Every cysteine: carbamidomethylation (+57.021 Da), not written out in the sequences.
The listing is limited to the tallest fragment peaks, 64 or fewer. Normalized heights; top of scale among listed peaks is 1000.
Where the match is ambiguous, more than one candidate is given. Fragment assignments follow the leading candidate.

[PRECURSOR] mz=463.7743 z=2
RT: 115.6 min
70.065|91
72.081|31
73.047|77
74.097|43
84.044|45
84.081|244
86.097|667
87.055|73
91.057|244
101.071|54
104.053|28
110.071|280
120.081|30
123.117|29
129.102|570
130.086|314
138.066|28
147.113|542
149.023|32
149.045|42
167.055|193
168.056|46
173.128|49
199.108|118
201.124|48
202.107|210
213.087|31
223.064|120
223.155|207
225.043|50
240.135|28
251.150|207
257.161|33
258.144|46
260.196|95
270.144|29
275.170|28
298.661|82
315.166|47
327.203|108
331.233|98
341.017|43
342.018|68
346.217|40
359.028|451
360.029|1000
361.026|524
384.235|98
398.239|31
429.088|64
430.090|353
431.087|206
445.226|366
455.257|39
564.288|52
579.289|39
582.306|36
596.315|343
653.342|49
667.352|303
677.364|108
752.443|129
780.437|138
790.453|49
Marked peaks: 147.113 -> y1 +K, 260.196 -> y2 +L, 331.233 -> y3 +A, 384.235 -> b3 +RLN, 596.315 -> b5 +PD, 298.661 -> b5²⁺, 667.352 -> b6 +A, 780.437 -> b7 +L, 129.102 -> y1-H2O, 130.086 -> y1-NH3, 579.289 -> b5-NH3, 752.443 -> a7, 455.257 -> parent-NH3²⁺, 70.065 -> immonium P, 84.081 -> immonium K-NH3, 86.097 -> immonium L/I, 87.055 -> immonium N
Peptide: RLNPDALK - good
Mods: none | Share of listed intensity explained: 39% | Backbone bonds with an ion: 4 of 7 | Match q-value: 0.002 | Protein match: Bifunctional dihydropteroate synthase/dihydropteroate reductase (folP, O25830) | Protein positions: 5-12 | Species: Helicobacter pylori | Stretches of unproven order: R1-N3, P4-D5

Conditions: Recorded for this sample: organism: Helicobacter pylori. Enzymatic digestion was performed using trypsin.